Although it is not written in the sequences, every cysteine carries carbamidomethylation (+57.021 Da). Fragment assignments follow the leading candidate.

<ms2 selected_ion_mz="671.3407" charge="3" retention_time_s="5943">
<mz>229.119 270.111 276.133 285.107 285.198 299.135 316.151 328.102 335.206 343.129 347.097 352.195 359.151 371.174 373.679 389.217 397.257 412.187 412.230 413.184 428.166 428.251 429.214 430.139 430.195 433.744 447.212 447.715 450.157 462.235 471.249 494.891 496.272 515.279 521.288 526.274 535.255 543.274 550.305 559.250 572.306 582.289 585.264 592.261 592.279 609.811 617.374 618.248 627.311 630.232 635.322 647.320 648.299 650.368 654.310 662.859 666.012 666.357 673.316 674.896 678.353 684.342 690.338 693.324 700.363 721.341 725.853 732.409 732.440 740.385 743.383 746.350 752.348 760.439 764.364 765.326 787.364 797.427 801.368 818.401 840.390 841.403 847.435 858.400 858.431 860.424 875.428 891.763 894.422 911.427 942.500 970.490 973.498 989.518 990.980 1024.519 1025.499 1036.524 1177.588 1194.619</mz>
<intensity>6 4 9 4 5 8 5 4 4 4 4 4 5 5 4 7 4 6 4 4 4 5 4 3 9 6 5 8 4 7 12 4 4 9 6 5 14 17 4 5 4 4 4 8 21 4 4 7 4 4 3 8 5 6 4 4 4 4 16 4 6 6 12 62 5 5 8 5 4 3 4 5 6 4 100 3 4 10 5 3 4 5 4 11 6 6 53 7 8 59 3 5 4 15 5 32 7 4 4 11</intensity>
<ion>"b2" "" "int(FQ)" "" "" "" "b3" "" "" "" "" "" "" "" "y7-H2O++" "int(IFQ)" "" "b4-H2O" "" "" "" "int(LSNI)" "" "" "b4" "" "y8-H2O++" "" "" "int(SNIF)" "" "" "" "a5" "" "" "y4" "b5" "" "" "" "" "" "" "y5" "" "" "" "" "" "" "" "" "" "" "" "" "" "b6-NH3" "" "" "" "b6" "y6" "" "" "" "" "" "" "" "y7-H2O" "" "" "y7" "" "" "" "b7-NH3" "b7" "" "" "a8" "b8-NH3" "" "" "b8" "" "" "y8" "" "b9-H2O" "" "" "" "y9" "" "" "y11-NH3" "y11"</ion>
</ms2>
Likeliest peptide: DLSNIFQGILFATGECVK
Match confidence: 99%
Other contenders: none
Elemental formula: C90H142N22O28S
Calculated monoisotopic mass: 2011.0085 Da
Mass error: -4.1 ppm
Share of listed intensity explained: 58%
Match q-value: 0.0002

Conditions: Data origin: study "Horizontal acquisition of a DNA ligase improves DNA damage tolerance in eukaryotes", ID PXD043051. organism=Adineta vaga. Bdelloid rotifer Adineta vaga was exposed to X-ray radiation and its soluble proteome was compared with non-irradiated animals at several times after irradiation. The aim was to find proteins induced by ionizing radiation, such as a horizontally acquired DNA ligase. Conditions of this sample: material: whole animal soluble protein extract. Proteolytic enzyme: trypsin. Measured on timsTOF Pro.